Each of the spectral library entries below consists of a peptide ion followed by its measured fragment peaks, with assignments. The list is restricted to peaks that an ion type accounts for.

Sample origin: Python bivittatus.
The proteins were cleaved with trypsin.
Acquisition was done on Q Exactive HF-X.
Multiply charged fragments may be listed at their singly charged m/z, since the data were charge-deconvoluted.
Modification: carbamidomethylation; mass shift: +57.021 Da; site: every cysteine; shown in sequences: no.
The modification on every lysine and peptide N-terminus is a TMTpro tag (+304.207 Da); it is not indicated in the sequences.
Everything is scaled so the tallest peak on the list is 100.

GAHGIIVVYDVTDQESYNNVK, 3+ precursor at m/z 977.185
110.071: 5 [imm. H], 136.076: 11 [imm. Y], 285.669: 4 [b3++], 305.214: 8 [intact tag], 433.273: 5 [b2], 451.320: 48 [y1], 550.388: 10 [y2], 570.331: 7 [b3],
627.353: 39 [b4], 664.431: 17 [y3], 712.442: 23 [a5], 740.437: 75 [b5], 825.526: 10 [a6], 853.521: 100 [b6], 924.594: 10 [a7], 952.589: 70 [b7],
1051.657: 38 [b8], 1214.723: 6 [b9], 1329.746: 46 [b10], 1428.814: 5 [b11], 1644.890: 6 [b13]
Est. probability: 0.99